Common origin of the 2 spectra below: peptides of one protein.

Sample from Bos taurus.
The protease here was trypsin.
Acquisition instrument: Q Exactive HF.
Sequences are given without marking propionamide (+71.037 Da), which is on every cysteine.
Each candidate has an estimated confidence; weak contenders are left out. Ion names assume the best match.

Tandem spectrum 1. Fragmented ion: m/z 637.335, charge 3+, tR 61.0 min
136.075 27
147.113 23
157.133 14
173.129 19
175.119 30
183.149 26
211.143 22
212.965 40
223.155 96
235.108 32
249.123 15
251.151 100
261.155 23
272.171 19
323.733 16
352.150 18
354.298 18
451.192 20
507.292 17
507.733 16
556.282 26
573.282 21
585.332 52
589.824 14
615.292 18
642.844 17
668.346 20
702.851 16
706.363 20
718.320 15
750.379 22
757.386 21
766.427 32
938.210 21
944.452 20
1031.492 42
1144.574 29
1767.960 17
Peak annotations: 147.113 y1 +K, 261.155 y2 +N, 507.292 y4 +VF, 750.379 y6 +QD, 944.452 y8 +GH, 1031.492 y9 +S, 1144.574 y10 +L, 706.363 y13^2 +GPI, 251.151 b2 +HL, 556.282 b5 +FTG, 766.427 b7 +PI, 507.733 y9-NH3^2, 223.155 a2, 183.149 int(PI-CO), 211.143 int(PI), 249.123 int(FT)
Proposed sequence: HLFTGPILSGHQDVFNK
Posterior probability: 0.99

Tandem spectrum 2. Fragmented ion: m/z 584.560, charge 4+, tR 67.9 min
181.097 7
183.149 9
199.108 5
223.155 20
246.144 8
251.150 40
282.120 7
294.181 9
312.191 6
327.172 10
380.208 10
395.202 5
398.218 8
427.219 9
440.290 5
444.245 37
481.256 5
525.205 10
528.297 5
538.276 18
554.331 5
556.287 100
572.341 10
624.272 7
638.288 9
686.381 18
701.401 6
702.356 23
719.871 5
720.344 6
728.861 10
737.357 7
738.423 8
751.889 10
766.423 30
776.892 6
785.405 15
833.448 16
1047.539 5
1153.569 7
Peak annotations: 246.144 y2 +LN, 444.245 y4 +PT, 572.341 y5 +K, 686.381 y6 +N, 833.448 y7 +F, 1047.539 y9 +DV, 728.861 y13^2, 785.405 y14^2 +L, 251.150 b2 +HL, 398.218 b3 +F, 556.287 b5 +TG, 327.172 b6^2 +P, 766.423 b7 +I, 702.356 b13^2, 751.889 b14^2 +V, 427.219 y4-NH3, 554.331 y5-H2O, 720.344 y13-NH3^2, 776.892 y14-NH3^2, 380.208 b3-H2O, 481.256 b4-H2O, 538.276 b5-H2O, 223.155 a2, 738.423 a7, 181.097 int(PT-H2O), 199.108 int(PT), 282.120 int(SGH), 294.181 int(PTL-H2O), 312.191 int(PTL), 395.202 int(LSGH)
Proposed sequence: HLFTGPILSGHQDVFNKPTLN
Posterior probability: 0.99

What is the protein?
Fumarylacetoacetase (FAH, A5PKH3).

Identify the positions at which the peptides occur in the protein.
HLFTGPILSGHQDVFNK (48-64), HLFTGPILSGHQDVFNKPTLN (48-68).

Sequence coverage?
The protein has 419 residues and they cover 21 of them (5%).